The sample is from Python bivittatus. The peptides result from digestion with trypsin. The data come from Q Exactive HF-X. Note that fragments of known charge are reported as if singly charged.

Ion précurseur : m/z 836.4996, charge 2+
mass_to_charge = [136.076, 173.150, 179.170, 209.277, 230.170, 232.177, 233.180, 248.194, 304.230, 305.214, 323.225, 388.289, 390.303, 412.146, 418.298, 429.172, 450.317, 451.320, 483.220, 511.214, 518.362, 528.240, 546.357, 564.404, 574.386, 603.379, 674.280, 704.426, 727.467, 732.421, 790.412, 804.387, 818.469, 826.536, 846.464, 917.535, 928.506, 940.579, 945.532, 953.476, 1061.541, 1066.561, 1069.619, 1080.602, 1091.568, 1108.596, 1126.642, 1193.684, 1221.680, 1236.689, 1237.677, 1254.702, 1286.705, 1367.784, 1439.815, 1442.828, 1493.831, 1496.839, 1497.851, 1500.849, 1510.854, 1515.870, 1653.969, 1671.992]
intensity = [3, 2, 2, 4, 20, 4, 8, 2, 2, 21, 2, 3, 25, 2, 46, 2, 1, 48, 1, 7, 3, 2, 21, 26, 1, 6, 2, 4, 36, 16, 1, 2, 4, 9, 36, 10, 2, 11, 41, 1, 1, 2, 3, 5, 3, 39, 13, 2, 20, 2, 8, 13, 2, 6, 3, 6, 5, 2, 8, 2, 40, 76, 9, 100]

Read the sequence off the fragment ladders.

The 2+ precursor at m/z 836.4996 corresponds to a neutral mass of 1670.985 Da.

Start at 19.018 (water plus a proton) and follow the y series from the C-terminus:
y1 451.320: +432.302 = K(+304.21)
y2 564.404: +113.084 = L/I
y3 727.467: +163.063 = Y
y4 826.536: +99.069 = V
y5 940.579: +114.043 = N
y6 1069.619: +129.040 = E
y7 1126.642: +57.023 = G
y8 1254.702: +128.060 = Q
The last y ion falls 417.29 short of MH+, which corresponds to L/I with the terminal +304.21

b-ion ladder, read starting at the N-terminus, from a single proton (1.007):
b1 418.298: +417.291 = L/I with the terminal +304.21
b2 546.357: +128.059 = Q
b3 603.379: +57.022 = G
b4 732.421: +129.042 = E
b5 846.464: +114.043 = N
b6 945.532: +99.068 = V
b7 1108.596: +163.064 = Y
b8 1221.680: +113.084 = L/I
MH+ less water exceeds the last b ion by 432.30, corresponding to K(+304.21)

It matches [TMTpro]-IQGENVYIK[TMTpro], which is 1670.985 Da by calculation. Note that the steps do not separate L from I.

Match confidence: 99%
Marked peaks: 1671.992 p, 451.320 y1, 418.298 b1, 945.532 b6, 1108.596 b7, 727.467 y3, 846.464 b5, 564.404 y2, 390.303 a1, 305.214 cleaved tag, 546.357 b2, 1221.680 b8, 732.421 b4, 1254.702 y8, 1126.642 y7, 940.579 y5, 917.535 a6, 826.536 y4, 1237.677 y8-NH3, 603.379 b3, 1080.602 a7, 818.469 a5, 704.426 a4, 1069.619 y6, 1091.568 b7-NH3, 136.076 imm. Y, 518.362 a2, 1193.684 a8, 429.172 internal-QGEN, 1236.689 y8-H2O, 928.506 b6-NH3